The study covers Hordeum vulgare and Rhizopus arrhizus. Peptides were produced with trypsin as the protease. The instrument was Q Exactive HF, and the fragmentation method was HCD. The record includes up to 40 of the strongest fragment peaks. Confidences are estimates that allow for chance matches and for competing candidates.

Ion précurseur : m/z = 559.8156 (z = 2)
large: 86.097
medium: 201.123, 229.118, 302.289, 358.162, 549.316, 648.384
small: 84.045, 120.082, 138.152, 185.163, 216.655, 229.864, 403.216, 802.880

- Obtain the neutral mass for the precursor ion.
  Applying (m/z − 1.00728) × 2 yields 1117.617 Da.

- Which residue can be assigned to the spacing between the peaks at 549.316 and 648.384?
  The two peaks differ by 99.068; this matches valine (V), residue mass 99.068.

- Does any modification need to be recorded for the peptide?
  No modifications to list.

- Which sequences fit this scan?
  #1 IDELVIFNR [0.99]

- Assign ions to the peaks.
  86.097,Imm-L/I
648.384,y(5)
358.162,b(3)
229.118,b(2)
549.316,y(4)
201.123,a(2)
120.082,Imm-F
84.045,Imm-E-18

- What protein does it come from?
  Clp R domain-containing protein (G6F51_006923, A0A9P7CAJ8, Rhizopus oryzae), residues 1110 to 1118 (shared; other genes: 3).

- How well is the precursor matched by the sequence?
  We calculate m/z 559.8139, so the error is +3.1 ppm.

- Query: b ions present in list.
  b2 and b3.

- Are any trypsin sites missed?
  Zero.